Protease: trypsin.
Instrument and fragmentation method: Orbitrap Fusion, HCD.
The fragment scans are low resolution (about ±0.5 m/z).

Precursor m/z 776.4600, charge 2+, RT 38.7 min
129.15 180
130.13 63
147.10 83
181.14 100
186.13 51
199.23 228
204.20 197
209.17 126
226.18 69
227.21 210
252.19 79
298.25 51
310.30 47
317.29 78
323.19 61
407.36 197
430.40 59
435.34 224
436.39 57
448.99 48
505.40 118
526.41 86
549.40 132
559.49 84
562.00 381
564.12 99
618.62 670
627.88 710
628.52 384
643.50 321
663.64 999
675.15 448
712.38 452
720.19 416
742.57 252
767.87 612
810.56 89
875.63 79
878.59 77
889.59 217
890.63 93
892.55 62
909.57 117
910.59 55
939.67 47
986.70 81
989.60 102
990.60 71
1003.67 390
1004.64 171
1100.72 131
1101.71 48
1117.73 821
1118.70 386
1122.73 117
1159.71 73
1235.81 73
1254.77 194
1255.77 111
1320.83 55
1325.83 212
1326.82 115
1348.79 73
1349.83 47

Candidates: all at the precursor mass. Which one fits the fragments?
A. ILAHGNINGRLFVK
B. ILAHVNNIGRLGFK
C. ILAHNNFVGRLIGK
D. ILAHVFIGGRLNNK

The answer is C.

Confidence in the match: confident
Matched peaks: y1 at 147.10, y2 at 204.20, y3 at 317.29, y4 at 430.40, y6 at 643.50, y7 at 742.57, y8 at 889.59, y9 at 1003.67, y10 at 1117.73, y10^2+ at 559.49, y11 at 1254.77, y11^2+ at 627.88, y12 at 1325.83, y12^2+ at 663.64, y13^2+ at 720.19, b2 at 227.21, b3 at 298.25, b4 at 435.34, b5 at 549.40, b7 at 810.56, b8 at 909.57, b10 at 1122.73, b10^2+ at 562.00, b11 at 1235.81, b11^2+ at 618.62, b12 at 1348.79, b12^2+ at 675.15, y1-H2O at 129.15, y2-H2O at 186.13, y9-NH3 at 986.70, y10-NH3 at 1100.72, b2-H2O at 209.17, b8-NH3 at 892.55, a2 at 199.23, a4 at 407.36, a12 at 1320.83, prec-H2O^2+ at 767.87, b4 M+1 at 436.39, y8 M+1 at 890.63, b8 M+1 at 910.59, y9 M+1 at 1004.64, y10-NH3 M+1 at 1101.71, y10 M+1 at 1118.70, y11 M+1 at 1255.77, y12 M+1 at 1326.82, b12 M+1 at 1349.83